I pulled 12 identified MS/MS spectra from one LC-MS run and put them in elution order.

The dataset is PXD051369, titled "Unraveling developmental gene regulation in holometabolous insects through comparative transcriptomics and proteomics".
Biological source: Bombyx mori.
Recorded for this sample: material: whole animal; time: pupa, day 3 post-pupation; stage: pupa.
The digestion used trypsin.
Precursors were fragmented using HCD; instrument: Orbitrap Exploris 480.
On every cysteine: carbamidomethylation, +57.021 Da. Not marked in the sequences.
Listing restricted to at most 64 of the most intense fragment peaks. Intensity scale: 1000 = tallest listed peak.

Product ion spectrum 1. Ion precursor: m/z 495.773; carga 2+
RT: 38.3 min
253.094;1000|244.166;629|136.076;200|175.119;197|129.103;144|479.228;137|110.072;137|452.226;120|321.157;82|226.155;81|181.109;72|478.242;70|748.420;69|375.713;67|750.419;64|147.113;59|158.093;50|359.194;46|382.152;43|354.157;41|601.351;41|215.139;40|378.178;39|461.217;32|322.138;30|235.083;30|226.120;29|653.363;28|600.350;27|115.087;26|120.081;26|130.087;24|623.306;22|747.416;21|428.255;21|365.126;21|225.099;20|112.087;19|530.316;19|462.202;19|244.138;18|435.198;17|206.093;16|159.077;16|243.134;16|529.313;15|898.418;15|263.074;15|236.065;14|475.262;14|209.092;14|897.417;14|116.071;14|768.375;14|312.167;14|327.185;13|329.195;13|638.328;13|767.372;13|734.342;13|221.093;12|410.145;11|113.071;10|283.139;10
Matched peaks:
| m/z | ion |
|---|---|
| 112.09 | imm(R-NH3) |
| 120.08 | imm(F) |
| 158.09 | y1-NH3 |
| 175.12 | y1 |
| 226.12 | b2-H2O |
| 312.17 | y3-NH3 |
| 329.20 | y3 |
| 529.31 | y5 |
| 600.35 | y6 |
| 747.42 | y7 |
Plausible peptides:
  DKFATVPGR - 85%
  none of these - 15%
Bond coverage: 5 of 8

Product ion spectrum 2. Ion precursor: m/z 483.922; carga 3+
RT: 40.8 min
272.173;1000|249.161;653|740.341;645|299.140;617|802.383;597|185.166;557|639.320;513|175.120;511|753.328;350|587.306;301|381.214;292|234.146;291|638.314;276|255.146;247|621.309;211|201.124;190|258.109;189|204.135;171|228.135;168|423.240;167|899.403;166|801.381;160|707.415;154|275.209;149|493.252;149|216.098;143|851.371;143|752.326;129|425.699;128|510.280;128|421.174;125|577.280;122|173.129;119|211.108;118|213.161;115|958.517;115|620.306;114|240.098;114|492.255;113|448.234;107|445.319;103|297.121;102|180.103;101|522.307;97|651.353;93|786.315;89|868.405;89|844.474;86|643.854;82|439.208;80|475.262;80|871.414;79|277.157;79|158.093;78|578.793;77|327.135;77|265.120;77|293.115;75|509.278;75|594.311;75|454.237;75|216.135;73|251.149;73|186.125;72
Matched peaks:
| m/z | ion |
|---|---|
| 249.16 | a2 |
| 275.21 | y2 |
| 277.16 | b2 |
| 445.32 | y4 |
| 492.26 | b4 |
| 578.79 | y10-NH3 2+ |
| 587.31 | y10 2+ |
| 643.85 | y11 2+ |
| 707.42 | y6 |
| 844.47 | y7 |
| 958.52 | y8 |
Plausible peptides:
  YLSQNHFDGLKK - 90%
Bond coverage: 7 of 11

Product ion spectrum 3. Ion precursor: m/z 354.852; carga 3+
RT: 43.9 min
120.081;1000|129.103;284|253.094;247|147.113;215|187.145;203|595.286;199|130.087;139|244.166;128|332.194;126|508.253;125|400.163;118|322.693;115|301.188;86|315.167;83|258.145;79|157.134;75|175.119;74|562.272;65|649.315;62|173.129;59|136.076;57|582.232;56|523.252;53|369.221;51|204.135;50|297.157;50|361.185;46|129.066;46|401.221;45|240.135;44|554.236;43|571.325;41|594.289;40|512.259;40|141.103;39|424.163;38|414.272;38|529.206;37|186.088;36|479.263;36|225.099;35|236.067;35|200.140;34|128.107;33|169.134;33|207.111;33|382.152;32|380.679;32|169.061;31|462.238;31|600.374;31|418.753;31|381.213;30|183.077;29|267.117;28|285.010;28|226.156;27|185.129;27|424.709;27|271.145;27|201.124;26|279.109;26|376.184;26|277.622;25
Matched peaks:
| m/z | ion |
|---|---|
| 120.08 | imm(F) |
| 129.10 | y1-H2O |
| 130.09 | y1-NH3 |
| 147.11 | y1 |
| 187.15 | a2 |
| 376.18 | b7-H2O 2+ |
| 380.68 | y6-NH3 2+ |
| 381.21 | y3 |
| 424.71 | y7 2+ |
| 512.26 | y4 |
| 649.32 | y5 |
Plausible peptides:
  TLAQHMSFK - 99%
Bond coverage: 5 of 8

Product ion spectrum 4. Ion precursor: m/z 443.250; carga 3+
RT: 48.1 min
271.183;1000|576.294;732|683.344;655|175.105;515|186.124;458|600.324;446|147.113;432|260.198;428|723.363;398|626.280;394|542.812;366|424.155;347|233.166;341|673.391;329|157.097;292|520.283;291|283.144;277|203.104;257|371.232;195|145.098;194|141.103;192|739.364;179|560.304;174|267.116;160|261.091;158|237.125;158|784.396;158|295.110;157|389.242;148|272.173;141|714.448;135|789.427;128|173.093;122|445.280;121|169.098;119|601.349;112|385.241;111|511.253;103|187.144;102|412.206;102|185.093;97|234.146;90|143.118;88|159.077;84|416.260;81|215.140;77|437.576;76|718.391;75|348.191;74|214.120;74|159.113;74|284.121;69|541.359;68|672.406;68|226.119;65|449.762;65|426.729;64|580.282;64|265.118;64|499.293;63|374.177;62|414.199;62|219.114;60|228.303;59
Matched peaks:
| m/z | ion |
|---|---|
| 226.12 | b2-H2O |
| 271.18 | y4 2+ |
| 272.17 | y2 |
| 385.24 | y6 2+ |
| 437.58 | p-NH3 3+ |
| 449.76 | y7 2+ |
| 499.29 | y8 2+ |
| 520.28 | b9-NH3 2+ |
| 541.36 | y4 |
| 542.81 | y9 2+ |
| 600.32 | y10 2+ |
Plausible peptides:
  KDSVELDLRPR - 99%
Bond coverage: 7 of 10

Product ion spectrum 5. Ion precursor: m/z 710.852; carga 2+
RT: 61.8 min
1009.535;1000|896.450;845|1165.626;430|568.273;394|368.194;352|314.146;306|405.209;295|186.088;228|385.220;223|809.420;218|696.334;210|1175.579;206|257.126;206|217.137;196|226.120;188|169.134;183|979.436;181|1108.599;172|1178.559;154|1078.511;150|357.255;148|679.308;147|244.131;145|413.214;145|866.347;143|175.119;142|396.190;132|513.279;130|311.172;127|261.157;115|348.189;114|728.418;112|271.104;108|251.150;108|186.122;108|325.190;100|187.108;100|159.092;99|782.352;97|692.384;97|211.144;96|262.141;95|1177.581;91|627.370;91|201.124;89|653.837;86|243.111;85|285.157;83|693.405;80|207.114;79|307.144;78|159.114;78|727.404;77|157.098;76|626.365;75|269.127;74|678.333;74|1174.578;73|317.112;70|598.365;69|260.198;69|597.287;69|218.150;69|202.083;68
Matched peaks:
| m/z | ion |
|---|---|
| 157.10 | b2 |
| 226.12 | b3-H2O |
| 244.13 | b3 |
| 325.19 | b4-H2O |
| 866.35 | y7 |
| 979.44 | y8 |
| 1078.51 | y9 |
| 1177.58 | y10 |
Plausible peptides:
  GVSVVICNGMQEK - 90%
Bond coverage: 5 of 12
Likely interfering peptide: AGQGVISLQYGSNK (2+, m/z 711.37): b3 257.13, y2 261.16, b4 314.15, y3 348.19, y4 405.21, b5 413.21, y5 568.27, y6 696.33, y7 809.42, y8 896.45, y9 1009.54, y11 1165.63

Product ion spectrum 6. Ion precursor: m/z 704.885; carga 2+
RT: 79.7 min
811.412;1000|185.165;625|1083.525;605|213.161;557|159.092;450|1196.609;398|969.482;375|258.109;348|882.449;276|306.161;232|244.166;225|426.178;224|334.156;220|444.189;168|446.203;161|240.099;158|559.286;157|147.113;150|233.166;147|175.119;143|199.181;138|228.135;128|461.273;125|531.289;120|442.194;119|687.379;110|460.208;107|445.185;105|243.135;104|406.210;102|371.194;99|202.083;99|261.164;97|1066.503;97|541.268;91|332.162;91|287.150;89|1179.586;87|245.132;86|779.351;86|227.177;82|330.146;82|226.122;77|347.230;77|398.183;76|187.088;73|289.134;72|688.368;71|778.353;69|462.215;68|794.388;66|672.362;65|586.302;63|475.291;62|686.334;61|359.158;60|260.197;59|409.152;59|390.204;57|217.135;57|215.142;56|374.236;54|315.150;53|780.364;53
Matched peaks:
| m/z | ion |
|---|---|
| 175.12 | y1 |
| 185.17 | a2 |
| 199.18 | int. LL-CO |
| 202.08 | int. NS |
| 213.16 | b2 |
| 226.12 | int. PQ |
| 227.18 | int. LL |
| 228.14 | int. LN |
| 406.21 | y6 2+ |
| 586.30 | y4 |
| 794.39 | y6-NH3 |
| 811.41 | y6 |
| 882.45 | y7 |
| 969.48 | y8 |
| 1066.50 | y9-NH3 |
| 1083.53 | y9 |
| 1179.59 | y10-NH3 |
| 1196.61 | y10 |
Plausible peptides:
  VLLNSAPQYTFR - 99%
Bond coverage: 7 of 11

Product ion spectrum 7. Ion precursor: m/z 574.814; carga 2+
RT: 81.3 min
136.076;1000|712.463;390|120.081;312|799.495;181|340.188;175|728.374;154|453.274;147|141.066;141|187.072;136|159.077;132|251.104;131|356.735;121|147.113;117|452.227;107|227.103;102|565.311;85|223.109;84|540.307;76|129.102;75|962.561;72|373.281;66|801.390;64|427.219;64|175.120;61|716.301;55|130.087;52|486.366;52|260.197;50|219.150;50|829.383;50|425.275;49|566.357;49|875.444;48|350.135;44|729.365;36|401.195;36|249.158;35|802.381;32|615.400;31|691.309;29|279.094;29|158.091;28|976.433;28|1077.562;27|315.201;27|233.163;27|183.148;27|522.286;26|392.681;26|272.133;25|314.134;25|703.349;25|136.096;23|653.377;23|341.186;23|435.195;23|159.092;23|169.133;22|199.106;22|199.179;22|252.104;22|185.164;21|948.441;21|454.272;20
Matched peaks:
| m/z | ion |
|---|---|
| 129.10 | y1-H2O |
| 130.09 | y1-NH3 |
| 136.08 | imm(Y) |
| 147.11 | y1 |
| 159.08 | a2 |
| 187.07 | b2 |
| 199.11 | int. PE-CO |
| 223.11 | int. YS-CO |
| 227.10 | int. PE |
| 251.10 | int. YS |
| 260.20 | y2 |
| 314.13 | int. SPE |
| 340.19 | int. PEL |
| 350.14 | b3 |
| 356.74 | y6 2+ |
| 373.28 | y3 |
| 427.22 | int. SPEL |
| 453.27 | int. PELL |
| 486.37 | y4 |
| 566.36 | int. PELLI |
| 712.46 | y6 |
| 799.50 | y7 |
| 962.56 | y8 |
Plausible peptides:
  ADYSPELLIK - 99%
Bond coverage: 7 of 9

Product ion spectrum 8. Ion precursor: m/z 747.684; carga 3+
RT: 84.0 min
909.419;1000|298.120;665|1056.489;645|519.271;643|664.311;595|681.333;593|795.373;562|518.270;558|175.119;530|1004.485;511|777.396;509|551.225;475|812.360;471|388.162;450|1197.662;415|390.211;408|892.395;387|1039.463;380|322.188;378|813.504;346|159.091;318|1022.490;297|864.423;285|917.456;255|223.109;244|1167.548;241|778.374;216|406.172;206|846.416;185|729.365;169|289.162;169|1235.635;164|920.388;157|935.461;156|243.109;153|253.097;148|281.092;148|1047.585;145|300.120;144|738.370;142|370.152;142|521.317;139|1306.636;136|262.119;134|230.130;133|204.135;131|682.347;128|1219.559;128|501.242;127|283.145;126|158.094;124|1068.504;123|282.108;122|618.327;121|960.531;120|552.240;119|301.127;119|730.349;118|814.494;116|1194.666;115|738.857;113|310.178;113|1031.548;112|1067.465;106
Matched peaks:
| m/z | ion |
|---|---|
| 158.09 | y1-NH3 |
| 175.12 | y1 |
| 223.11 | a2 |
| 262.12 | int. FN |
| 289.16 | y2 |
| 370.15 | b3-H2O |
| 388.16 | b3 |
| 390.21 | y3 |
| 406.17 | int. NYQ |
| 501.24 | y4-NH3 |
| 518.27 | y4 |
| 551.23 | b4 |
| 664.31 | b5 |
| 681.33 | y5 |
| 777.40 | b6 |
| 795.37 | y6 |
| 846.42 | b7-H2O |
| 864.42 | b7 |
| 892.40 | y7-NH3 |
| 909.42 | y7 |
| 917.46 | b8-H2O |
| 935.46 | b8 |
| 1004.49 | b9-H2O |
| 1022.49 | b9 |
| 1039.46 | y8-NH3 |
| 1056.49 | y8 |
| 1068.50 | y17-H2O 2+ |
| 1167.55 | b10-H2O |
| 1219.56 | y9 |
Plausible peptides:
  SYHYLLSASYFNNYQTNR - 99%
Bond coverage: 15 of 17

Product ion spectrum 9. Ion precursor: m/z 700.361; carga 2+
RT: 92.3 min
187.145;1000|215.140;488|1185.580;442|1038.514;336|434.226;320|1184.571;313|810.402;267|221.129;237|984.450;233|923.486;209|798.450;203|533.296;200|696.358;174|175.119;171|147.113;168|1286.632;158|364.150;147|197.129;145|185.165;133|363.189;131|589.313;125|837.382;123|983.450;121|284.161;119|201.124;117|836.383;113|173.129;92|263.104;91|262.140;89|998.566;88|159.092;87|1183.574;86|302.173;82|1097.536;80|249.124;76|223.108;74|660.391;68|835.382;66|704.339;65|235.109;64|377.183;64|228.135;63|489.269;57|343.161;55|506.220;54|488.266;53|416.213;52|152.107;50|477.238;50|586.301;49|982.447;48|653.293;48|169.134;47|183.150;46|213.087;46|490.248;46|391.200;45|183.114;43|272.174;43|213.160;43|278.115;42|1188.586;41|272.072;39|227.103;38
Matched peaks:
| m/z | ion |
|---|---|
| 147.11 | y1 |
| 187.15 | a2 |
| 197.13 | b2-H2O |
| 215.14 | b2 |
| 221.13 | int. TF-CO |
| 228.14 | int. LN |
| 235.11 | int. FD-CO |
| 249.12 | int. TF |
| 262.14 | y2 |
| 263.10 | int. FD |
| 278.12 | int. NY |
| 343.16 | int. DLN |
| 363.19 | y3 |
| 364.15 | int. TFD |
| 377.18 | int. NYV |
| 391.20 | int. LNY |
| 416.21 | y4-H2O |
| 434.23 | y4 |
| 477.24 | b4 |
| 533.30 | y5 |
| 696.36 | y6 |
| 810.40 | y7 |
| 923.49 | y8 |
| 1038.51 | y9 |
| 1185.58 | y10 |
| 1286.63 | y11 |
Plausible peptides:
  ITFDLNYVATDK - 99%
Bond coverage: 11 of 11

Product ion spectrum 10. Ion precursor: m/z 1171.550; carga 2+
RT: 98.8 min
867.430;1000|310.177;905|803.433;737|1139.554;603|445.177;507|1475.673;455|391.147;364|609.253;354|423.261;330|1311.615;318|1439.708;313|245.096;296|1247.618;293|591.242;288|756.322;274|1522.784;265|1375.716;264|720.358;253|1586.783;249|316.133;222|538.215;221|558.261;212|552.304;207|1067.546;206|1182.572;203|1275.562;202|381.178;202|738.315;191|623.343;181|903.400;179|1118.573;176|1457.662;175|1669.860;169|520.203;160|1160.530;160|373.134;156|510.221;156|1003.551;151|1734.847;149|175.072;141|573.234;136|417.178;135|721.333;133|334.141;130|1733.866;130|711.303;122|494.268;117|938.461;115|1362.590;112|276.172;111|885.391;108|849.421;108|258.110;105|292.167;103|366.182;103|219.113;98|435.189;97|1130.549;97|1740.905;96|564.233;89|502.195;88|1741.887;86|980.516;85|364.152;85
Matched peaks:
| m/z | ion |
|---|---|
| 175.07 | b2 |
| 219.11 | int. FA |
| 245.10 | int. PM(+15.99) |
| 258.11 | b3-H2O |
| 276.17 | int. FK |
| 292.17 | y2-H2O |
| 310.18 | y2 |
| 316.13 | int. PM(+15.99)A |
| 334.14 | int. DFA |
| 364.15 | int. TDF |
| 366.18 | int. FAF |
| 373.13 | b4-H2O |
| 391.15 | b4 |
| 423.26 | y3 |
| 435.19 | int. TDFA |
| 445.18 | int. PM(+15.99)AE |
| 510.22 | a5 |
| 520.20 | b5-H2O |
| 538.22 | b5 |
| 552.30 | y4 |
| 558.26 | int. PM(+15.99)AEI |
| 591.24 | b6-H2O |
| 609.25 | b6 |
| 623.34 | y5 |
| 720.36 | y12 2+ |
| 738.32 | b7-H2O |
| 756.32 | b7 |
| 803.43 | y7-CH4SO |
| 849.42 | y7-H2O |
| 867.43 | y7 |
| 980.52 | y8 |
| 1003.55 | y9-CH4SO |
| 1067.55 | y9 |
| 1118.57 | y10-CH4SO |
| 1139.55 | p-CH4SO 2+ |
| 1160.53 | b10 |
| 1182.57 | y10 |
| 1247.62 | y11-CH4SO |
| 1275.56 | b11 |
| 1311.62 | y11 |
| 1362.59 | b12 |
| 1375.72 | y12-CH4SO |
| 1439.71 | y12 |
| 1457.66 | b13-H2O |
| 1475.67 | b13 |
| 1522.78 | y13-CH4SO |
| 1586.78 | y13 |
| 1669.86 | y14-CH4SO |
Plausible peptides:
  SSTDFAFFKEDSLPM(+15.99)AEIYK - 99%
Bond coverage: 15 of 19

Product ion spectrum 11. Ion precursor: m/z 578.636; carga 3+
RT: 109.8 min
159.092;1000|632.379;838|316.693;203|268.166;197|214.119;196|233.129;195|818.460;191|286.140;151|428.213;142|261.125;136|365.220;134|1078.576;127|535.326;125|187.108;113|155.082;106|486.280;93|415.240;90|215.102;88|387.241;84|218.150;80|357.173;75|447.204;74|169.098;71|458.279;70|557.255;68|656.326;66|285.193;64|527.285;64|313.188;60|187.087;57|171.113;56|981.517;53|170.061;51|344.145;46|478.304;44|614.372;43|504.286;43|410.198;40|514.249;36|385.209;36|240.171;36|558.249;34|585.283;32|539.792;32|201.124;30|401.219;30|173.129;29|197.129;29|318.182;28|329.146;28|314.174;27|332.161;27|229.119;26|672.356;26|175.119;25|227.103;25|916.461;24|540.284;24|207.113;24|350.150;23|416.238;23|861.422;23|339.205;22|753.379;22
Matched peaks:
| m/z | ion |
|---|---|
| 155.08 | int. PG |
| 159.09 | imm(W) |
| 171.11 | int. AV |
| 187.11 | int. VD-CO |
| 201.12 | y2-NH3 |
| 214.12 | b3 |
| 215.10 | int. VD |
| 218.15 | y2 |
| 227.10 | int. EP |
| 229.12 | int. VE |
| 233.13 | int. PY-CO |
| 261.13 | int. PY |
| 268.17 | y5 2+ |
| 285.19 | a4 |
| 286.14 | int. AVD |
| 313.19 | b4 |
| 314.17 | int. VDV |
| 316.69 | y6 2+ |
| 318.18 | int. GLF |
| 344.15 | int. DVE |
| 350.15 | int. YW |
| 365.22 | y3 |
| 385.21 | int. AVDV |
| 401.22 | y7-NH3 2+ |
| 428.21 | b5 |
| 447.20 | int. PYW |
| 478.30 | y4 |
| 527.29 | b6 |
| 535.33 | y5 |
| 539.79 | y9 2+ |
| 632.38 | y6 |
| 656.33 | b7 |
| 753.38 | b8 |
| 818.46 | y7 |
| 981.52 | y8 |
| 1078.58 | y9 |
Plausible peptides:
  AAAVDVEPYWPGLFAK - 99%
Bond coverage: 12 of 15

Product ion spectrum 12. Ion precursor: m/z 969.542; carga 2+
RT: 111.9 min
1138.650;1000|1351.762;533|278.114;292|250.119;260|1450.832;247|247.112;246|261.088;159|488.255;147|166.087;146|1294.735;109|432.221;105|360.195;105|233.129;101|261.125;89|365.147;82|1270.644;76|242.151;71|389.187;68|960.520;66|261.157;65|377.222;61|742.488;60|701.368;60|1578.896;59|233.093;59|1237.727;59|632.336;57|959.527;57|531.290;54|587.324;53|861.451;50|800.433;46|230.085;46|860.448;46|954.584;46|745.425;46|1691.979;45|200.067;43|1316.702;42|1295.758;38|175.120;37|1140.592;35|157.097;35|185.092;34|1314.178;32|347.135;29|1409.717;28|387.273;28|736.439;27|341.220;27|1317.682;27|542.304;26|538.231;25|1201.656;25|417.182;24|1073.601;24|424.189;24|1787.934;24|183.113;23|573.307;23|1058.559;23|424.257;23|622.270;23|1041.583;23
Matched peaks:
| m/z | ion |
|---|---|
| 157.10 | int. VG |
| 175.12 | y1 |
| 183.11 | b2-CH4SO |
| 185.09 | int. PS |
| 242.15 | int. LQ |
| 247.11 | b2 |
| 341.22 | int. LQV |
| 360.20 | b3 |
| 387.27 | y3 |
| 389.19 | int. M(+15.99)LQ |
| 424.26 | b4-CH4SO |
| 488.26 | b4 |
| 587.32 | b5 |
| 701.37 | b7 |
| 736.44 | b8-CH4SO |
| 742.49 | y6 |
| 800.43 | b8 |
| 1138.65 | y10 |
| 1237.73 | y11 |
| 1294.74 | y12 |
| 1351.76 | y13 |
| 1450.83 | y14 |
| 1578.90 | y15 |
| 1691.98 | y16 |
Plausible peptides:
  VM(+15.99)LQVGGVPSPDIIELVR - 99%
Bond coverage: 10 of 17